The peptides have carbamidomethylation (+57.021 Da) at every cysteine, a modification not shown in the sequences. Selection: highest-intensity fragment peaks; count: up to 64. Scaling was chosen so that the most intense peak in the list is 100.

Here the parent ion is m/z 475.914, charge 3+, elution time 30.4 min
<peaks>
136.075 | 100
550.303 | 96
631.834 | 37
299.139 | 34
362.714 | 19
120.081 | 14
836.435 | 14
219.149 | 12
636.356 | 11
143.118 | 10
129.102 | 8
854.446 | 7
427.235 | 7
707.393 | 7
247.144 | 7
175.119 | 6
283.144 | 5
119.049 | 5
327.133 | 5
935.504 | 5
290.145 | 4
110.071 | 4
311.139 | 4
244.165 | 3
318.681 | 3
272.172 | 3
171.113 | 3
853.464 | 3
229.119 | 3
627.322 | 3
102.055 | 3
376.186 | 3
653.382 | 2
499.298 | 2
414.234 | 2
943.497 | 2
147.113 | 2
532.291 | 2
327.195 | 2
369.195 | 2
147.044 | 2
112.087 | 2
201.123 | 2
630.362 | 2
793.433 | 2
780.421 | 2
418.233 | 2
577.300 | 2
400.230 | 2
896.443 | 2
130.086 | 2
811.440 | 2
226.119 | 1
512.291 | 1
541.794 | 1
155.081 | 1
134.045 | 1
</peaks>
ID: YYFVEAPRQPR (99%)
Chemical formula: C67H96N18O17
Monoisotopic mass: 1424.7201 Da
Share of listed intensity explained: 84%
From protein: Proline-rich basic protein 1 (PROB1, E7EW31)
Protein positions: 891-901
Order not fixed by the main ion series: F3-V4, P7-R8
Identified fragments: 102.06 imm E; 112.09 imm R-NH3; 120.08 imm F; 136.08 imm Y; 175.12 y1; 201.12 internal VE-CO; 219.15 internal FV-CO; 226.12 internal QP; 229.12 internal VE; 247.14 internal FV; 272.17 y2; 283.14 internal YF-CO; 299.14 a2; 311.14 internal YF; 318.68 y5-NH3^2; 327.13 b2; 327.20 y5^2; 362.71 y6^2; 376.19 internal FVE; 400.23 y3; 418.23 y7-H2O^2; 427.24 y7^2; 541.79 y9-NH3^2; 550.30 y9^2; 631.83 y10^2; 636.36 y5-NH3; 653.38 y5; 707.39 y6-NH3; 836.44 y7-NH3; 853.46 y7; 935.50 y8-NH3

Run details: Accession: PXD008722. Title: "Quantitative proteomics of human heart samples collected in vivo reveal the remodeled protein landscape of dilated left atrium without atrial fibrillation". The sample is from Homo sapiens. Sample conditions: material: right atrium biopsy; clinical group: mitral valve regurgitation; fraction: 12. The sample was digested using trypsin. Peptides were fragmented with HCD and the spectra were recorded on Q Exactive.